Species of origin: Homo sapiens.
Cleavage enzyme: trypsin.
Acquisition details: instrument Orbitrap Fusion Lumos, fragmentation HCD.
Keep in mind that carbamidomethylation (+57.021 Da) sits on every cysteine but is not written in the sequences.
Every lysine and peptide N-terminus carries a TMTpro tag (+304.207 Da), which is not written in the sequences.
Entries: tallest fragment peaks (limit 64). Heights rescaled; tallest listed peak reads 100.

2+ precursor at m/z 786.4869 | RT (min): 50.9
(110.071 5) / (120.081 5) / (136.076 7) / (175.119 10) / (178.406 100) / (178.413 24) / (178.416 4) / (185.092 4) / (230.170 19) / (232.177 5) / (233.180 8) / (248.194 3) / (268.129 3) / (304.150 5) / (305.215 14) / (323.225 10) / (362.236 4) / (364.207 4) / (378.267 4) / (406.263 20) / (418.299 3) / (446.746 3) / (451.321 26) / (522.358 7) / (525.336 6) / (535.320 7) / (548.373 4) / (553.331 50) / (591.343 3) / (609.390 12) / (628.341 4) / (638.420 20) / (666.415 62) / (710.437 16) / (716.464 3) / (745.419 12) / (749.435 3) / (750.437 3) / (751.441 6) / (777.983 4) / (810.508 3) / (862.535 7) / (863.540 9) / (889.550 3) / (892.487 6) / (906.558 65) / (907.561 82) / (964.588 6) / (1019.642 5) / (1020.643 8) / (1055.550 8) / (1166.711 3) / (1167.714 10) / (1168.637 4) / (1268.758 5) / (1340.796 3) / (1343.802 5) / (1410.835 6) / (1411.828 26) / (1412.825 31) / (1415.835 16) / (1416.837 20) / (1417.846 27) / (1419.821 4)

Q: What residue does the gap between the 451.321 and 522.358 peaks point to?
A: That is a gap of 71.037, so it matches alanine (A) (residue mass 71.037).

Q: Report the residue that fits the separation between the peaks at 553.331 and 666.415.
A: The difference is 113.084, which corresponds to leucine or isoleucine (L/I), residue mass 113.084.

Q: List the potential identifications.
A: TFIPVTSAK
Reliability: 99%

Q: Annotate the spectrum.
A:
y6 906.558
b3 666.415
b2 553.331
y1 451.321
b1 406.263
a3 638.420
y4 710.437
whole tag 305.215
y3 609.390
y2 522.358
b5 862.535
b2-H2O 535.320
a2 525.336
imm F 120.081
y7 1019.642
a1 378.267
y8 1166.711